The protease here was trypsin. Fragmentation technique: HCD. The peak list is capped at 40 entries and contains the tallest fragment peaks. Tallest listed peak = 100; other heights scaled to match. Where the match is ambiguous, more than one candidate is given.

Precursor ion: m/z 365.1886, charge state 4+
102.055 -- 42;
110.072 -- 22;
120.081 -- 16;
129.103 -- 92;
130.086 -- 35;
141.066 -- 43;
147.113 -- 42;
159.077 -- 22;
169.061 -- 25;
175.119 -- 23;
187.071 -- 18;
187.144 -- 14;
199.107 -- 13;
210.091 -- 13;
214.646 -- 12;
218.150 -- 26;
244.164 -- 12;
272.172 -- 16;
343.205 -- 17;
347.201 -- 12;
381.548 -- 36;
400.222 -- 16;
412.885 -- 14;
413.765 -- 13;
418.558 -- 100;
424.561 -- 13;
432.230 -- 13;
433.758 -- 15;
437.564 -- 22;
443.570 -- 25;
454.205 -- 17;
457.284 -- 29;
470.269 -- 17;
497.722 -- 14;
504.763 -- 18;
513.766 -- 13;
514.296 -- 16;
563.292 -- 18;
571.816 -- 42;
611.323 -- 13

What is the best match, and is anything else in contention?
EGEDNSKRNPIAK
Certainty: 99%

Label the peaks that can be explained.
a1 at 102.055 | y1-H2O at 129.103 | y1-NH3 at 130.086 | y1 at 147.113 | a2 at 159.077 | b2-H2O at 169.061 | b2 at 187.071 | y4++ at 214.646 | y2 at 218.150 | y9+++ at 343.205 | y10+++ at 381.548 | y7++ at 413.765 | y11+++ at 424.561 | y12+++ at 443.570 | y8++ at 457.284 | y9++ at 514.296 | y10++ at 571.816